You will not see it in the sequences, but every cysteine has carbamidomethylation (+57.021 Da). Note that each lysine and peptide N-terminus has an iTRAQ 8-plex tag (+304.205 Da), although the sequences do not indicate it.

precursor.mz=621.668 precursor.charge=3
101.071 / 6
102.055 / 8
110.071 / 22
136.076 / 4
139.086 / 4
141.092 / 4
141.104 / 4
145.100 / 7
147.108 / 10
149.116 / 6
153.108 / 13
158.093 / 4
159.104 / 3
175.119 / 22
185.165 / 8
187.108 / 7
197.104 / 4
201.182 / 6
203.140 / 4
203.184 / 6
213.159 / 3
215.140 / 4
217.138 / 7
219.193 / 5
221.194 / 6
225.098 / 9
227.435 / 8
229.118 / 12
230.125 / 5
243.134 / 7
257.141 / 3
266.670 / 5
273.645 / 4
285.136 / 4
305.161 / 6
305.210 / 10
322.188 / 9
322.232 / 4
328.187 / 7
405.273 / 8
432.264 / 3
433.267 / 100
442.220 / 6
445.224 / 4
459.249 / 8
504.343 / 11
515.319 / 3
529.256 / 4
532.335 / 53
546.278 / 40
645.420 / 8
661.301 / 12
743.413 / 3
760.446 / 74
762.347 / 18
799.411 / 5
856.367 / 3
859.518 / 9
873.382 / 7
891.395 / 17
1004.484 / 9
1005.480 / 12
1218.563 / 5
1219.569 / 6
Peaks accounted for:
175.119,y1
322.188,y2
459.249,y3
230.125,y3^2
546.278,y4
273.645,y4^2
661.301,y5
762.347,y6
891.395,y7
1004.484,y8
1218.563,y10
433.267,b1
532.335,b2
645.420,b3
760.446,b4
859.518,b5
158.093,y1-NH3
305.161,y2-NH3
442.220,y3-NH3
529.256,y4-NH3
873.382,y7-H2O
515.319,b2-NH3
743.413,b4-NH3
405.273,a1
504.343,a2
185.165,internal-VI-CO
197.104,internal-SH-CO
213.159,internal-VI
215.140,internal-LE-CO
225.098,internal-SH
229.118,internal-ID
243.134,internal-LE
257.141,internal-HF-CO
285.136,internal-HF
328.187,internal-VID
101.071,imm Q
102.055,imm E
110.071,imm H
305.210,tag ion
1219.569,y10+i
Ranked matches: {"QVIDVLETDSHFR": "99%"}
Modified residues: only the fixed ones | Elemental formula: C75[13C]7H131N22[15N]O26 | Bonds covered: 12 of 12 | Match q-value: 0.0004 | Measured neutral mass: 1861.982 Da | Residues the ladder does not order: none

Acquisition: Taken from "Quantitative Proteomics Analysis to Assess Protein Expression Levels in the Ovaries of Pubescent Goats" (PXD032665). The sample analysed here came from Capra hircus. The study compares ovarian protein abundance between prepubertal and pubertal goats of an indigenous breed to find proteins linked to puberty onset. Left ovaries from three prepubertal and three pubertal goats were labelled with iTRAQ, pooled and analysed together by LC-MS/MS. Sample details: strain: Anhui white goat; material: ovary; itraq mix: prepubertal and pubertal ovaries. The digesting enzyme was trypsin. MS instrument: Q Exactive HF.